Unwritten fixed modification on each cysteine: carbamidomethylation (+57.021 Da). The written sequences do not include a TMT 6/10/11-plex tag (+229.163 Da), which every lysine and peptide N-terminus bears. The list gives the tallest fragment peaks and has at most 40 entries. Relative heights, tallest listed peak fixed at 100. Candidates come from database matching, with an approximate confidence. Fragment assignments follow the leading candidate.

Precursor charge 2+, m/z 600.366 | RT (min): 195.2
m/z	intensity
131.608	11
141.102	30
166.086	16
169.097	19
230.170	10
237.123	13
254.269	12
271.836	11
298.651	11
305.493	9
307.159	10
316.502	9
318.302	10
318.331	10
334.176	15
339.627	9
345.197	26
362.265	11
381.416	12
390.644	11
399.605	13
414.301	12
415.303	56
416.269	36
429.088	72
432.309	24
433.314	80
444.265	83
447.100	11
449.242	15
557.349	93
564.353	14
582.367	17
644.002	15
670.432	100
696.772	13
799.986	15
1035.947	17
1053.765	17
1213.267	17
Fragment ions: y1 = 166.09; tag ion = 230.17; y2 = 237.12; y3 = 334.18; b1 = 345.20; a2 = 416.27; b2 = 444.27; b3 = 557.35; b4 = 670.43
First choice: DVILPVPAF (0.99)
Mods: only the fixed ones; Intensity explained: 40%; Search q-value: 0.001; Neutral mass: 1198.717 Da; Specificity: one end was not made by the enzyme; Residues the ladder does not order: P5-V6

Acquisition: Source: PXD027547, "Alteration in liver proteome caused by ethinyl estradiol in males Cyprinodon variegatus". The sample was taken from Cyprinodon variegatus. The sample: run type: fraction series; material: liver; sex: male; TMT mix: 5 ethinyl estradiol 100 ng/L pools and 5 solvent control (DMSO) pools; time: 7 days exposure. The digestion used trypsin. Data acquired on LTQ Orbitrap Elite.